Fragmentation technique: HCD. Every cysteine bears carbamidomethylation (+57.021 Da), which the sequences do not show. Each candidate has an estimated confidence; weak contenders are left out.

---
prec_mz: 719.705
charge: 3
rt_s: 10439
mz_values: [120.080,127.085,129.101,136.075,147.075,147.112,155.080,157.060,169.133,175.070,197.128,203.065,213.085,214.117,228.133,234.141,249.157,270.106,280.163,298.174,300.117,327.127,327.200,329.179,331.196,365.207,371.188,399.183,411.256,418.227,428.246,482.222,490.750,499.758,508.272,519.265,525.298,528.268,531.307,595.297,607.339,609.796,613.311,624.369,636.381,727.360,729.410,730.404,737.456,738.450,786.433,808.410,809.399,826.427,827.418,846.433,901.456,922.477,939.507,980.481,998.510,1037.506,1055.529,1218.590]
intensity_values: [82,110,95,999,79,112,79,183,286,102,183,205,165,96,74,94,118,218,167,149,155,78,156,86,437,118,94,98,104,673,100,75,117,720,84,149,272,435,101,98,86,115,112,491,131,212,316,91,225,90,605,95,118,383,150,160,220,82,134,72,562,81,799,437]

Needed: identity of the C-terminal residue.
Residue: lysine (K).

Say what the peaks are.
147.112: y1 +K, 234.141: y2 +S, 331.196: y3 +P, 418.227: y4 +S, 531.307: y5 +I, 729.410: y7 +PT, 365.207: y7^2+, 786.433: y8 +G, 901.456: y9 +D, 998.510: y10 +P, 499.758: y10^2+, 1055.529: y11 +G, 528.268: y11^2+, 1218.590: y12 +Y, 609.796: y12^2+, 203.065: b2 +SD, 300.117: b3 +P, 399.183: b4 +V, 613.311: b6 +TL, 727.360: b7 +N, 826.427: b8 +V, 939.507: b9 +L, 129.101: y1-H2O, 490.750: y10-H2O^2+, 519.265: y11-H2O^2+, 482.222: b5-H2O, 595.297: b6-H2O, 808.410: b8-H2O, 809.399: b8-NH3, 922.477: b9-NH3, 175.070: a2, 371.188: a4, 127.085: int GP-CO, 155.080: int GP, 169.133: int PV-CO, 197.128: int PV, 213.085: int DP, 214.117: int NV, 228.133: int LN, 270.106: int GPD, 280.163: int PVT-H2O, 298.174: int PVT, 327.127: int GPDG, 327.200: int LNV, 329.179: int TLN, 411.256: int PVTL, 428.246: int VTLN, 525.298: int PVTLN, 624.369: int PVTLNV, 136.075: Y immonium

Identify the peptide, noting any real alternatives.
SDPVTLNVLYGPDGPTISPSK
Posterior probability: 99%

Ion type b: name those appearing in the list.
b2, b3, b4, b6, b7, b8 and b9.

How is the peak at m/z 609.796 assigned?
The identity of the m/z 609.796 peak is y12^2+: the last 12 residues (YGPDGPTISPSK), charge 2+.